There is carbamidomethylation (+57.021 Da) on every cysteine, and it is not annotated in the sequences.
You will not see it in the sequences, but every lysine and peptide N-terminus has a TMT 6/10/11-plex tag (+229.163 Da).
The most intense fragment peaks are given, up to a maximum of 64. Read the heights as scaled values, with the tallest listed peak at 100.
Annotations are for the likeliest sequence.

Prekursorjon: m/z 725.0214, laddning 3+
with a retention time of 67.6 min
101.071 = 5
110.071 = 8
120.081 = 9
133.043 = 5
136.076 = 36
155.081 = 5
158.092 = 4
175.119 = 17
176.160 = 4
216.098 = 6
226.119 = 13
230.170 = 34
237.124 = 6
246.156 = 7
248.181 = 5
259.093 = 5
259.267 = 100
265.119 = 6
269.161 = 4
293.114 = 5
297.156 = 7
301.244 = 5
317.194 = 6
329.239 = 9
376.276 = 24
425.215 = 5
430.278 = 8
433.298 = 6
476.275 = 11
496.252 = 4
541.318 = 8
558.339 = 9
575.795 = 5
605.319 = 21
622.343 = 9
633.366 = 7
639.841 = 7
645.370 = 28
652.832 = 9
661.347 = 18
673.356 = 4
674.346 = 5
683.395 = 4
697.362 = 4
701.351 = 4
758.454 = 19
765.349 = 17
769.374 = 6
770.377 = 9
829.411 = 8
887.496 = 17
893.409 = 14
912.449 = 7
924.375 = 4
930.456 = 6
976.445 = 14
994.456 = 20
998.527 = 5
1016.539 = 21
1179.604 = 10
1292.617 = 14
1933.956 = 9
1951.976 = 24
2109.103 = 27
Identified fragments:
- 101.071: Imm-Q
- 133.043: Imm-C(cam)
- 136.076: Imm-Y
- 158.092: y(1)-NH3
- 175.119: y(1)
- 216.098: internal SQ
- 230.170: whole tag
- 237.124: internal TY-CO
- 246.156: y(2)
- 259.093: internal EE
- 265.119: internal TY
- 293.114: internal YE
- 301.244: a(1)
- 317.194: y(3)
- 329.239: b(1)
- 430.278: y(4)
- 476.275: b(2)
- 541.318: b(3)-CH4SO
- 558.339: y(5)
- 605.319: b(3)
- 645.370: y(6)
- 701.351: b(4)-CH4SO
- 758.454: y(7)
- 765.349: b(4)
- 829.411: b(5)-CH4SO
- 887.496: y(8)
- 893.409: b(5)
- 930.456: b(6)-CH4SO
- 976.445: b(6)-H2O
- 994.456: b(6)
- 998.527: y(9)-H2O
- 1016.539: y(9)
- 1179.604: y(10)
Peptide call: VM[+15.9949]ECQTYEELSQIAAR - 0.99
PTMs: oxidation on M2
Chemical formula: C88[13C]4H150N23[15N]O32S2
Error: +1.4 ppm
Cleavages seen: 15 of 15
From protein: Glucosamine-6-phosphate deaminase 1 (nagB, O35000)
Position in protein: 3-18
Species: Bacillus subtilis
Neutral mass: 2172.042 Da

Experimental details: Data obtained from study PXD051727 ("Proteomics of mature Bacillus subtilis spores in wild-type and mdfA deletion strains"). Taxon: Bacillus subtilis PY79. Experimental condition: strain: PY79; material: mature spores; extract: high pH reversed-phase peptide fraction; fraction: 2. Protein cleavage by trypsin. Mass spectrometer: Orbitrap Fusion.